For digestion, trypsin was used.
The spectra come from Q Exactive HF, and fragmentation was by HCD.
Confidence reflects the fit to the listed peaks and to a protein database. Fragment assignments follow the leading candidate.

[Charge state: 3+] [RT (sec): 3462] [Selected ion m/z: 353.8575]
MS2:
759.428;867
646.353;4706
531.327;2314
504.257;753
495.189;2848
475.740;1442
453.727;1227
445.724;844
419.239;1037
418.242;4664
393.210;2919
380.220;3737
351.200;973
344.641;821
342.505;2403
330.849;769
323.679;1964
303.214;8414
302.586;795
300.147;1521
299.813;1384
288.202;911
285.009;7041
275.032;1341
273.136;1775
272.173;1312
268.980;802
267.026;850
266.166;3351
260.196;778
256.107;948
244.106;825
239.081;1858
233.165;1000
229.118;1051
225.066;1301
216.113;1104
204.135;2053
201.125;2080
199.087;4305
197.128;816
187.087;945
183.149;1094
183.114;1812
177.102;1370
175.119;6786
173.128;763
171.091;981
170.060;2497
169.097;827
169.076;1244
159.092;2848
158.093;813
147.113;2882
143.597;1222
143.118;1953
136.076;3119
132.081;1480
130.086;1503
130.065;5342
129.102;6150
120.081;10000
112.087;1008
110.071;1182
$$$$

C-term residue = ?
R = arginine.

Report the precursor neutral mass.
Neutral mass = 3 × (m/z − 1.00728) = 1058.551 Da.

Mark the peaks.
imm(R-NH3) 112.087; y(2)-NH3++ 143.597; y(1)-NH3 158.093; imm(W) 159.092; y(1) 175.119; y(4)++ 266.166; a(2) 273.136; y(2) 303.214; y(5)++ 323.679; y(6)++ 380.220; y(3) 418.242; y(4) 531.327; y(5) 646.353; y(6) 759.428

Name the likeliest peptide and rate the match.
1. NWLDLDKR [0.99]

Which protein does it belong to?
Moesin/ezrin/radixin homolog 1 (GEV33_008956, A0A8J6LA58), residues 702 to 709.